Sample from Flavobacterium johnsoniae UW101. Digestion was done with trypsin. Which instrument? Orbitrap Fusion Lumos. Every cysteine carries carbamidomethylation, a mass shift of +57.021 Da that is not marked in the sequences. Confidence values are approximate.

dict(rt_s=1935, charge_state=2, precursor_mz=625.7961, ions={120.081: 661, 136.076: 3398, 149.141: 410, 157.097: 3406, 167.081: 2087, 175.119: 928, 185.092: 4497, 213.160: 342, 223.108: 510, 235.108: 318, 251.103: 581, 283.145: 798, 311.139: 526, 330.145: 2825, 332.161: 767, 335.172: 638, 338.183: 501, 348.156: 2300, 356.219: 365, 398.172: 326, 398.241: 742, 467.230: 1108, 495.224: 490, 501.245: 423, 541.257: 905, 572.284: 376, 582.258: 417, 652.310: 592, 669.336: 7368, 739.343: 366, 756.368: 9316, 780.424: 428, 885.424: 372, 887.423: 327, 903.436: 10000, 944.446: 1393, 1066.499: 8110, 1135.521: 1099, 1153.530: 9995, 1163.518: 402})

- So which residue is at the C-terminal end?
  R (arginine).

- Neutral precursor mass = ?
  1249.578 Da, which is the difference m/z − 1.00728 multiplied by 2.

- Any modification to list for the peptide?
  No, there is none to report.

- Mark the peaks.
  175.119 y1 +R, 338.183 y2 +Y, 501.245 y3 +Y, 572.284 y4 +A, 669.336 y5 +P, 335.172 y5++, 756.368 y6 +S, 903.436 y7 +F, 1066.499 y8 +Y, 1153.530 y9 +S, 185.092 b2 +PS, 348.156 b3 +Y, 495.224 b4 +F, 582.258 b5 +S, 652.310 y5-NH3, 739.343 y6-NH3, 885.424 y7-H2O, 1135.521 y9-H2O, 167.081 b2-H2O, 330.145 b3-H2O, 157.097 a2, 467.230 a4, 223.108 internal-SY-CO, 235.108 internal-FS, 251.103 internal-SY, 283.145 internal-YF-CO, 311.139 internal-YF, 332.161 internal-FSP, 398.172 internal-SYF, 120.081 immonium F, 136.076 immonium Y

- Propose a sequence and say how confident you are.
  PSYFSPAYYR (high)

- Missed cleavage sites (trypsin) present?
  Missed sites: 0.

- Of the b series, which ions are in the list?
  b2, b3, b4 and b5.

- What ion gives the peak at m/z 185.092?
  m/z 185.092 = b2; the first 2 residues (PS), charge 1+.

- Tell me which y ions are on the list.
  y1, y2, y3, y4, y5, y6, y7, y8 and y9.